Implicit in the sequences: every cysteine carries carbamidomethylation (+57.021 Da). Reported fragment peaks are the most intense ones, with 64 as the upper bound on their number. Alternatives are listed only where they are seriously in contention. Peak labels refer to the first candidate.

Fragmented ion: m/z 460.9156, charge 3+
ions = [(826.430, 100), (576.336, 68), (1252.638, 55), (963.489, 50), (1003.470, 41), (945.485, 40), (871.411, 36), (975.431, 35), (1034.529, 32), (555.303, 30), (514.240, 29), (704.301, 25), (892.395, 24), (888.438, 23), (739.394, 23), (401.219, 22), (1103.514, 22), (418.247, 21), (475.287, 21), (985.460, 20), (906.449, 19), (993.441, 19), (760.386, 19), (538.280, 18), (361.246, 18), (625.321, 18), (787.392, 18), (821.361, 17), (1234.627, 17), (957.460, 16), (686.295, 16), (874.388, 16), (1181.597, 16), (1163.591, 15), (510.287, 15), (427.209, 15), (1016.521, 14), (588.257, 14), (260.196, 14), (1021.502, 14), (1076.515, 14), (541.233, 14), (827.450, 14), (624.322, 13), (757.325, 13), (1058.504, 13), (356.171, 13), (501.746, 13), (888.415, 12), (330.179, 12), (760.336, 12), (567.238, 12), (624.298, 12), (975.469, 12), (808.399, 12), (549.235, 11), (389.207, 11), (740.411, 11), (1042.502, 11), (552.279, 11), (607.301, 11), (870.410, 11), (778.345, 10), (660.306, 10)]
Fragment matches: 260.196: y2, 330.179: b3-NH3, 356.171: internal FAH, 361.246: y3, 401.219: b4-NH3, 418.247: b4, 427.209: internal AFAH, 475.287: y4, 501.746: b9-H2O++, 538.280: b5-NH3, 555.303: b5, 576.336: y5, 624.322: b6-H2O, 625.321: b6-NH3, 739.394: y6, 787.392: b7-H2O, 826.430: y7, 888.438: b8-H2O, 906.449: b8, 945.485: y8-H2O, 963.489: y8, 1003.470: b9-NH3, 1016.521: y9-H2O, 1034.529: y9, 1103.514: b10-H2O, 1163.591: y10-H2O, 1181.597: y10, 1234.627: b11, 1252.638: y11
Candidate: KAFAHSYTNTLK
Confidence: confident, 99%
Not ruled out: nothing close
Mods: none; Chemical formula: C63H97N17O18; Error: +3.8 ppm; Intensity explained: 59%; Cleavages seen: 11 of 11; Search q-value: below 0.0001

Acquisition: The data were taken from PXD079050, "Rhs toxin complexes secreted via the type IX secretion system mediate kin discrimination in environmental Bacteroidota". Sample from Chryseobacterium nematophagum. Sample details: material: culture supernatant (secreted proteins); time: overnight culture; extract: TCA precipitation. Enzyme: trypsin. MS used: timsTOF HT.